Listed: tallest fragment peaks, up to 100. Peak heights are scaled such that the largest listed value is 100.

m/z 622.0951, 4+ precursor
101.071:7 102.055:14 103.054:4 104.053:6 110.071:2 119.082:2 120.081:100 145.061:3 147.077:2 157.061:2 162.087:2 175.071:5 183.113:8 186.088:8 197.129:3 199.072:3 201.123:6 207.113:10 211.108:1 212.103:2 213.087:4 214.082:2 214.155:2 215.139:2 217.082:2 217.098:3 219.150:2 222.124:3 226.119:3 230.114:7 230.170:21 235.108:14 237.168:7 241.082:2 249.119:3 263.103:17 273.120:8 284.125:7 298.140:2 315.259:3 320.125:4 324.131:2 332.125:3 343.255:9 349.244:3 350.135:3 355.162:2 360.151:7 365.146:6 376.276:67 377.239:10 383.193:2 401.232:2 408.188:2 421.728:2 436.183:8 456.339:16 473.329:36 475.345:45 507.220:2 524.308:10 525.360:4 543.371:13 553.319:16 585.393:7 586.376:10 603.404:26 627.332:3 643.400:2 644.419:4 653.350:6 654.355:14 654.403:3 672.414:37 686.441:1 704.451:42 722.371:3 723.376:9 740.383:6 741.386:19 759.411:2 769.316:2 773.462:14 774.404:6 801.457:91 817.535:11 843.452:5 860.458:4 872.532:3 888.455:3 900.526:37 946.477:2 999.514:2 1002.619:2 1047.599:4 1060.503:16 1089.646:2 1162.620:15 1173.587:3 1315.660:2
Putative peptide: [+229.1629]-LLSEEVFDFSSGQITQVK[+229.1629]
Estimated confidence: 99%
Mods: a TMT 6/10/11-plex tag on the N-terminus and a TMT 6/10/11-plex tag on K18
Formula: C107[13C]8H183N23[15N]2O35
Calculated mass: 2484.3518 Da
Share of listed intensity explained: 73%
Precursor neutral mass: 2484.351 Da
Residues whose order the peaks leave open: F9-S10, G12-Q13
Annotation: 120.081: imm(F), 801.457: b5, 376.276: y1, 475.345: y2, 704.451: y4, 672.414: b4, 900.526: b6, 603.404: y3, 230.170: whole tag, 263.103: int. FD, 456.339: b2, 1162.620: b8, 773.462: a5, 235.108: int. FS, 102.055: imm(E), 543.371: b3, 817.535: y5, 207.113: int. FS-CO, 586.376: y3-NH3, 343.255: b1, 183.113: int. LS-H2O, 186.088: int. GQ, 273.120: int. SGQ, 101.071: imm(Q), 360.151: int. SSGQ, 585.393: y3-H2O, 230.114: int. TQ, 201.123: int. LS, 175.071: int. SS, 644.419: a4, 525.360: b3-H2O, 1047.599: b7, 872.532: a6, 654.403: b4-H2O, 350.135: int. DFS, 217.098: int. FS-H2O, 145.061: int. SG, 332.125: int. DFS-H2O, 315.259: a1, 199.072: int. SE-H2O, 197.129: int. IT-H2O, 215.139: int. IT, 212.103: int. TQ-H2O, 217.082: int. SE, 1002.619: y7, 1089.646: y8, 147.077: int. SS-CO, 157.061: int. SS-H2O, 686.441: y4-H2O

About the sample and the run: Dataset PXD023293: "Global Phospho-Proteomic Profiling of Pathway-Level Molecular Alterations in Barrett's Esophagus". Biological source: Homo sapiens. The sample: material: esophageal biopsy; multiplexed: Barrett's esophagus, paired adjacent normal and non-Barrett's control biopsies. Proteins were digested with trypsin. Measurements were performed with Q Exactive HF-X as the instrument. Fragment peaks have been charge-reduced to 1+ wherever their charge could be determined.